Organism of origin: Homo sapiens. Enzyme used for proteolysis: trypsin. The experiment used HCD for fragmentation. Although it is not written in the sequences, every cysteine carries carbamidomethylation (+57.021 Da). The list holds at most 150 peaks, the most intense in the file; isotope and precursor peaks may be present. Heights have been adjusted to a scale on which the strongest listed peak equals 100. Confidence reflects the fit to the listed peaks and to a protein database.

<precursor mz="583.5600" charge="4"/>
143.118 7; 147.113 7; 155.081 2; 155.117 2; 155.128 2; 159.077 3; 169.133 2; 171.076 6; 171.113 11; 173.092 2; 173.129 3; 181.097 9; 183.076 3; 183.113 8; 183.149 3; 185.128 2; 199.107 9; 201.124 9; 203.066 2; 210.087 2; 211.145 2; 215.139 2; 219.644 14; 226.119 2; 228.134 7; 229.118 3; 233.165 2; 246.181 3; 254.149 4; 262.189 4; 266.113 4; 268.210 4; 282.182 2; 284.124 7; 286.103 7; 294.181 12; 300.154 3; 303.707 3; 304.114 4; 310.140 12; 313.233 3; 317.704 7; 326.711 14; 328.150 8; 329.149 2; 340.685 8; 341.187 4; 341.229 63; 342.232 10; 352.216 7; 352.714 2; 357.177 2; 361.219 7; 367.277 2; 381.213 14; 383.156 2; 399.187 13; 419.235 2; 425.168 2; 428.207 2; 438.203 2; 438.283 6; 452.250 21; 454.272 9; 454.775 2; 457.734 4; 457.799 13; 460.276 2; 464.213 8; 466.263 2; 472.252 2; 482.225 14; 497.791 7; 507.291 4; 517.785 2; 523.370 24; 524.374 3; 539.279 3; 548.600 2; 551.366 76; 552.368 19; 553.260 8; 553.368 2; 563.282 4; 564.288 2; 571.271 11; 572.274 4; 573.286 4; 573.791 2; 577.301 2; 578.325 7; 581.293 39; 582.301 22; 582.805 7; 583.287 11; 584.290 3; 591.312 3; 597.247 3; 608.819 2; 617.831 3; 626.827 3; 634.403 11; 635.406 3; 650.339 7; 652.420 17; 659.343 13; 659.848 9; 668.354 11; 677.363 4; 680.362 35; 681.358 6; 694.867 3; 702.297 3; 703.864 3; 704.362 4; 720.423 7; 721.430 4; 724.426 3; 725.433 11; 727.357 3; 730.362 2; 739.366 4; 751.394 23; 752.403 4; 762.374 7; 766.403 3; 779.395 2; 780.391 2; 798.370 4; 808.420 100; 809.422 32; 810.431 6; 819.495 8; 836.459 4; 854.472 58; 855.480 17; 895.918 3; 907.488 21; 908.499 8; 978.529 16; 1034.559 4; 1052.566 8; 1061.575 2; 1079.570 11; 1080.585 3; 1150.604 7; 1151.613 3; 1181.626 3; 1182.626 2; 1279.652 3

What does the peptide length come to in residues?
23 residues in total.

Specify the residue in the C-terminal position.
K, that is, lysine.

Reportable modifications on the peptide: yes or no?
No, none to report.

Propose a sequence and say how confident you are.
- RLAPITSDPTEATAVGAVEASFK: 99%

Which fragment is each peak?
ion	m/z
int. AV-CO	143.118
y1	147.113
int. AT-H2O	155.081
int. AS	159.077
int. AV	171.113
int. AT	173.092
int. PT-H2O	181.097
int. PI-CO	183.149
int. LA	185.128
int. PT	199.107
int. VE-CO	201.124
int. SD	203.066
int. PI	211.145
int. IT	215.139
b4++	219.644
int. AVG	228.134
int. VE	229.118
int. LAP	282.182
int. TSD-H2O	286.103
y2	294.181
int. AVE	300.154
int. TSD	304.114
int. PTE-H2O	310.140
a3	313.233
b6-H2O++	317.704
b6++	326.711
int. PTE	328.150
y6++	340.685
y6++ iso1	341.187
b3	341.229
b3 iso1	342.232
int. GAVE	357.177
b7-H2O++	361.219
y3	381.213
int. PTEA	399.187
b4	438.283
y4	452.250
b10-H2O++	517.785
a5	523.370
a5 iso1	524.374
b5	551.366
b5 iso1	552.368
b5 iso2	553.368
y5-H2O	563.282
y5-H2O iso1	564.288
int. PTEATA	571.271
int. PTEATA iso1	572.274
y5	581.293
y5 iso1	582.301
b11++	591.312
b12-H2O++	617.831
b12++	626.827
b6-H2O	634.403
b6-H2O iso1	635.406
b6	652.420
b13-H2O++	668.354
y6	680.362
b14-H2O++	703.864
b14-NH3++	704.362
y7	751.394
y7 iso1	752.403
y8	808.420
y8 iso1	809.422
y8 iso2	810.431
b8-H2O	836.459
b8	854.472
b8 iso1	855.480
y9	907.488
y9 iso1	908.499
y10	978.529
b10-H2O	1034.559
b10	1052.566
y11	1079.570
y12	1150.604
y12 iso1	1151.613
b11	1181.626
b11 iso1	1182.626
y13	1279.652

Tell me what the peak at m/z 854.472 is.
You are looking at b8 at m/z 854.472, which corresponds to the first 8 residues (RLAPITSD), charge 1+.

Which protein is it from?
Pyruvate kinase PKM (PKM, P14618), residues 400 to 422.

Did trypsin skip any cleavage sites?
1, after R1.